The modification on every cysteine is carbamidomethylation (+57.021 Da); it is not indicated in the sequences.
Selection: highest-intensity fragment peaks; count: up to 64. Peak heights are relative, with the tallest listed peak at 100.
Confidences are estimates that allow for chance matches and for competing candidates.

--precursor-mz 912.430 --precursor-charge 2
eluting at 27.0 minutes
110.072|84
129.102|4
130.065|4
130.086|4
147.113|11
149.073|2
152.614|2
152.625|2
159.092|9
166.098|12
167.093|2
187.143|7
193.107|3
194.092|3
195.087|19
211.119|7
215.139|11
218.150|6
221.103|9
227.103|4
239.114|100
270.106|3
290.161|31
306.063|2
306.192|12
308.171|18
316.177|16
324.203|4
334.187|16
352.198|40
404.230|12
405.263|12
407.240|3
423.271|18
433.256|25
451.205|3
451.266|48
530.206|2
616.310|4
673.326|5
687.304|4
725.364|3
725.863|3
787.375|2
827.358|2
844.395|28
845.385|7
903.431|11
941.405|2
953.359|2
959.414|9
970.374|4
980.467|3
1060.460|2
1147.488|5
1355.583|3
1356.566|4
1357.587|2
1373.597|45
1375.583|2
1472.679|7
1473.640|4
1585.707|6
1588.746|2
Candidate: HTIVPESTDGNGPDWAK (confident, 99%)
Modified residues: none
Elemental formula: C79H118N22O28
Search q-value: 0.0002
Interpreted peaks: imm(H) 110.072; y1-H2O 129.102; y1-NH3 130.086; y1 147.113; imm(W) 159.092; internal-TI-CO 187.143; a2 211.119; internal-TI 215.139; y2 218.150; b2-H2O 221.103; internal-PE 227.103; b2 239.114; internal-GPD 270.106; a3 324.203; b3-H2O 334.187; b3 352.198; y3 404.230; a4 423.271; b4-H2O 433.256; b4 451.266; internal-PESTD 530.206; y5 616.310; y6 673.326; y13++ 687.304; y7 787.375; y8-NH3 827.358; y8 844.395; precursor-H2O++ 903.431; y9-H2O 941.405; y9 959.414; b9 980.467; y10 1060.460; y11 1147.488; y13-H2O 1355.583; y13-NH3 1356.566; y13 1373.597; y14 1472.679

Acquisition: Species of origin: Salmo salar. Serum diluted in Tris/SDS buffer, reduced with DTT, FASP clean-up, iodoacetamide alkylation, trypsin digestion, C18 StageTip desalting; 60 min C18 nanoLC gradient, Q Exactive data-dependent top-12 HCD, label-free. Sample conditions: material: blood serum. The digest was prepared with trypsin. These are HCD spectra acquired on Q Exactive.